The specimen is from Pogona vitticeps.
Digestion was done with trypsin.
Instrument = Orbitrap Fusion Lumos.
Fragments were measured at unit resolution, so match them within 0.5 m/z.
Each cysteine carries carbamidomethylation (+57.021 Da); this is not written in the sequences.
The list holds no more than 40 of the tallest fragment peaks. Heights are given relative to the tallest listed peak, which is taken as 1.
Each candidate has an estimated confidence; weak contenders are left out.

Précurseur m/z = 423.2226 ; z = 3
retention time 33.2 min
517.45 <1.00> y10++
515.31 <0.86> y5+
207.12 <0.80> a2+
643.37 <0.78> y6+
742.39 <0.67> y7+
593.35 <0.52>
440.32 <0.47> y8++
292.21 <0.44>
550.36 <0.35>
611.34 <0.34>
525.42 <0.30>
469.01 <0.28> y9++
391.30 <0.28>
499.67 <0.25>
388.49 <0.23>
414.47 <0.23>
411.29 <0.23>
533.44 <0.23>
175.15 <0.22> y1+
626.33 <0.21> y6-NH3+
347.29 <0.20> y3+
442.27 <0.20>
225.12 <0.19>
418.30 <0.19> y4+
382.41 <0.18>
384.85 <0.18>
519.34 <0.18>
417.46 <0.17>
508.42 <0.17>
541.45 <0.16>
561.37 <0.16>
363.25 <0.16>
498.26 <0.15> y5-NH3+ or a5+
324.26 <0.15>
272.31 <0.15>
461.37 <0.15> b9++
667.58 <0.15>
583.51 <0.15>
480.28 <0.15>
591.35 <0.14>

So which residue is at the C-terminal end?
It is arginine (R).

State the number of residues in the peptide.
The peptide is 12 residues long.

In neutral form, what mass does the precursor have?
It is 1266.646 Da, since (m/z − 1.00728) × 3 gives that value.

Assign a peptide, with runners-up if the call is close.
AYPGHVQPATAR (firm)